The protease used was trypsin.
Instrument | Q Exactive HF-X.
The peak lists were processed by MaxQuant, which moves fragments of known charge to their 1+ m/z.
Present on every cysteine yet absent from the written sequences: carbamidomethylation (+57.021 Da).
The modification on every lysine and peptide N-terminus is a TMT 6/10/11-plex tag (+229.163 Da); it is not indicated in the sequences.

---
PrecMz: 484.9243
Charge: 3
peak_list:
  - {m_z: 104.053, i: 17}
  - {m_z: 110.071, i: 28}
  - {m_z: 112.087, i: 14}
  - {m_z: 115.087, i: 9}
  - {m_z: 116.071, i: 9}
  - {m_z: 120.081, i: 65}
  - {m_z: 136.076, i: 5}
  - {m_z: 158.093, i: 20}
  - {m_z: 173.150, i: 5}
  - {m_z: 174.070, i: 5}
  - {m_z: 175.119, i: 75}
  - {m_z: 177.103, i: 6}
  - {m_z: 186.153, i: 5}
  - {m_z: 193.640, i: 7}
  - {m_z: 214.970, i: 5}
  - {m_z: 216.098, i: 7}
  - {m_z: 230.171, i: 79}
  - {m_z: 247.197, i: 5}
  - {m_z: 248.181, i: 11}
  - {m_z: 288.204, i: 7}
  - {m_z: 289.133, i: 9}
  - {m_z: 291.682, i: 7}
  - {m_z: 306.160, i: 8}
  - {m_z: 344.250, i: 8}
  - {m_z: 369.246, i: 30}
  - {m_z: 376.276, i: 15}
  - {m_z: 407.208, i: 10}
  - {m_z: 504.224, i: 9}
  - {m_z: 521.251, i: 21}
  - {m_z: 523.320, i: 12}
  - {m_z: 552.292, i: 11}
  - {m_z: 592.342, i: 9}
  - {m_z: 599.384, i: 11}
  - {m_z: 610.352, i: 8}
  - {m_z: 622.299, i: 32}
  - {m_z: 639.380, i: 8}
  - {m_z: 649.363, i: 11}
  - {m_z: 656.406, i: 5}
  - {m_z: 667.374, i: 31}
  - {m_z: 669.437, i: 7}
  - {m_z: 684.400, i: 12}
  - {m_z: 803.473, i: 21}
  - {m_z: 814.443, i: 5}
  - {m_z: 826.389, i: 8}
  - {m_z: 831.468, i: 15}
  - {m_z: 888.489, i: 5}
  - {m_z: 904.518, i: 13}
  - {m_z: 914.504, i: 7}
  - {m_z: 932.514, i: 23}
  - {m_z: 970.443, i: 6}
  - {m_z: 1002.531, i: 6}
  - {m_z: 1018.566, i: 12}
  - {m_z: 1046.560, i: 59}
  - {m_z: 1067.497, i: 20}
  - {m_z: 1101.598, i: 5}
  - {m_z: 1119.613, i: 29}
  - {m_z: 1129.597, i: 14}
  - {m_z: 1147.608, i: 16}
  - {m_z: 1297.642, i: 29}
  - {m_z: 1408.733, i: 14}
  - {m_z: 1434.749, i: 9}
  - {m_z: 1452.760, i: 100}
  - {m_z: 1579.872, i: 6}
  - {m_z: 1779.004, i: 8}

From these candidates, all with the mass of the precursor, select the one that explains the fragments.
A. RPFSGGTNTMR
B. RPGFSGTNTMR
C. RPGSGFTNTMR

Answer: C

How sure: 0.99
Marked peaks:
imm M: 104.053
imm R-NH3: 112.087
imm F: 120.081
y1-NH3: 158.093
y1: 175.119
b1++: 193.640
int. TN: 216.098
whole tag: 230.171
y2-NH3: 289.133
y2: 306.160
y3: 407.208
y4-NH3: 504.224
y4: 521.251
b3-NH3: 523.320
b4-NH3: 610.352
y5: 622.299
a5: 656.406
b5-NH3: 667.374
b5: 684.400
a6: 803.473
b6-NH3: 814.443
y7: 826.389
b6: 831.468
a7: 904.518
b7-H2O: 914.504
b7: 932.514
y9: 970.443
a8: 1018.566
b8: 1046.560
y10: 1067.497
a9: 1119.613
b9-H2O: 1129.597
b9: 1147.608
precursor: 1452.760